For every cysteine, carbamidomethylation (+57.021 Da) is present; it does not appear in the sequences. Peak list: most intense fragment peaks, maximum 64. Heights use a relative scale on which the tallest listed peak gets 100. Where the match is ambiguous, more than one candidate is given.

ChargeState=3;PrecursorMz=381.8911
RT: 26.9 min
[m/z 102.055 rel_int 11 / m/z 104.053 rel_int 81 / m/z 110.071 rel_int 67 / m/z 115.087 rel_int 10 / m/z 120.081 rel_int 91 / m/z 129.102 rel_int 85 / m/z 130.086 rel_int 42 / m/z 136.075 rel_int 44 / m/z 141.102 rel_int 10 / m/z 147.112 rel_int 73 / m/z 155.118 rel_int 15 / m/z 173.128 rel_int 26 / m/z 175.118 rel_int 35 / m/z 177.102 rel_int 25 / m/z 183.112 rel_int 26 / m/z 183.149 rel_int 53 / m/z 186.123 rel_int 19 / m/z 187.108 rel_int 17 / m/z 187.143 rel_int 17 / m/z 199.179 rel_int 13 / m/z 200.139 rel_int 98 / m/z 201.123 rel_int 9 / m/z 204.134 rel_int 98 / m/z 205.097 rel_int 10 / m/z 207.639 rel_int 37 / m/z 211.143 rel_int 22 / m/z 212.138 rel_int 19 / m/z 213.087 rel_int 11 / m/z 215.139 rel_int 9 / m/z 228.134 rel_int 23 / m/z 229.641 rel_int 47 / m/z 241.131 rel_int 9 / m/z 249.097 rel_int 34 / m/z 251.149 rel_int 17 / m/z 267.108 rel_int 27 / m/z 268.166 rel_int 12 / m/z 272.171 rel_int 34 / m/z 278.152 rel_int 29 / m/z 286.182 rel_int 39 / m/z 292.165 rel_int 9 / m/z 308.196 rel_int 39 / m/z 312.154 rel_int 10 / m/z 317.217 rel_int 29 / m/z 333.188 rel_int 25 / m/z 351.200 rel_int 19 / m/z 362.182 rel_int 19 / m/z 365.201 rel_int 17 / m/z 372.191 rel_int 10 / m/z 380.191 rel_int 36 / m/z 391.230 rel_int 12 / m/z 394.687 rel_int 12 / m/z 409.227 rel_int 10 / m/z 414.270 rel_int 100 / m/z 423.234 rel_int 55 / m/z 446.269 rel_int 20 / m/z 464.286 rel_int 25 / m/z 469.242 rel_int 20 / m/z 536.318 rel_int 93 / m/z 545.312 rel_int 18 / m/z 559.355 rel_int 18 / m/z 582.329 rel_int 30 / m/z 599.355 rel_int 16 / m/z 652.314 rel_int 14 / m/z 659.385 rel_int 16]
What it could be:
1. YKPPIMPIGK (99%)
Mods: none | Calculated mass: 1142.6522 Da | Error: -0.6 ppm | Source protein: Mitogen-activated protein kinase 6 (MPK6, Q39026) | Position in protein: 62-71 | Observed mass: 1142.651 Da
Explained peaks: 104.053 imm M; 129.102 y1-H2O; 130.086 y1-NH3; 136.075 imm Y; 147.112 y1; 186.123 y2-H2O; 187.108 y2-NH3; 204.134 y2; 207.639 y4^2+; 268.166 internal-PIG; 292.165 b2; 308.196 internal-PPI; 317.217 y3; 372.191 b3-NH3; 414.270 y4; 469.242 b4-NH3; 545.312 y5; 582.329 b5-NH3; 599.355 b5

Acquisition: The material is from Arabidopsis thaliana. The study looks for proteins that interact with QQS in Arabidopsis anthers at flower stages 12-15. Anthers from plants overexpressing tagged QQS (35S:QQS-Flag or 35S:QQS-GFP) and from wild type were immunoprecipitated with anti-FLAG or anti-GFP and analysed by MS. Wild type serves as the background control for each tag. Recorded for this sample: material: anthers; time: flower stage 12-15; genotype: wild type; extract: anti-FLAG immunoprecipitation. For digestion, trypsin was used. Instrument: LTQ, HCD.